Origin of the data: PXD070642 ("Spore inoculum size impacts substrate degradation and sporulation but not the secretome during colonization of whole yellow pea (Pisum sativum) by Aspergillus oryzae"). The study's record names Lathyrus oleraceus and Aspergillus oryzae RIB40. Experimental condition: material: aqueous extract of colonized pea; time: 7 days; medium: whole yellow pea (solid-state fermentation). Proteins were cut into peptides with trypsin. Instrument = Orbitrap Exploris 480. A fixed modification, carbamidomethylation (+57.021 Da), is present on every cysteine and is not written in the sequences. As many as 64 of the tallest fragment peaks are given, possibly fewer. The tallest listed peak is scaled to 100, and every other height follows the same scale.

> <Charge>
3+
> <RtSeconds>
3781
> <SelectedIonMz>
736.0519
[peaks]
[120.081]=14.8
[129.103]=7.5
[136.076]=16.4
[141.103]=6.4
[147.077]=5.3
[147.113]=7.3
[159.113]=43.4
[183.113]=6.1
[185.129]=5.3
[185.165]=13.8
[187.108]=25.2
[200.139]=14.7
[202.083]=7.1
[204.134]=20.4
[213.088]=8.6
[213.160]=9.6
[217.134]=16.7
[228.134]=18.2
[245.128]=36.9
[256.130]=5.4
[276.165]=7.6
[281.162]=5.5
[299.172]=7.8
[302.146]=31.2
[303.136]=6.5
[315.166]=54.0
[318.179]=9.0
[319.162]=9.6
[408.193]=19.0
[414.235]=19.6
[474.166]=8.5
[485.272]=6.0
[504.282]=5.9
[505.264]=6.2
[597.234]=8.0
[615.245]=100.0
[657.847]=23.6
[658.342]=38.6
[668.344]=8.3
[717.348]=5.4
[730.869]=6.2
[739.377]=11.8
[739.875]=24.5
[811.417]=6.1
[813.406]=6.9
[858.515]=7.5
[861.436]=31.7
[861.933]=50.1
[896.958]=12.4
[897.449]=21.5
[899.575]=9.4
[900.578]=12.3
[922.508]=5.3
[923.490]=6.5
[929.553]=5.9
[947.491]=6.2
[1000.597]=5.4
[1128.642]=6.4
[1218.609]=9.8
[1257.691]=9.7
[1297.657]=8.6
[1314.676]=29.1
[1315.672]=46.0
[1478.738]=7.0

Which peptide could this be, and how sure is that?
* SVQVAPFYPGTHFTAVSVNGK (0.90)

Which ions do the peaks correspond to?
{"120.081": "imm(F)", "129.103": "y1-18", "136.076": "imm(Y)", "147.113": "y1", "159.113": "a2", "187.108": "b2", "204.134": "y2", "256.130": "int PGT", "299.172": "int QVA", "315.166": "b3", "318.179": "y3", "408.193": "int PFY", "414.235": "b4", "485.272": "b5", "504.282": "y5", "657.847": "y13^2", "730.869": "y14-17^2", "739.377": "y14^2", "861.436": "y16^2", "861.933": "y16^2 isotope", "896.958": "y17^2", "922.508": "y9", "1297.657": "y13-17", "1314.676": "y13", "1315.672": "y13 isotope"}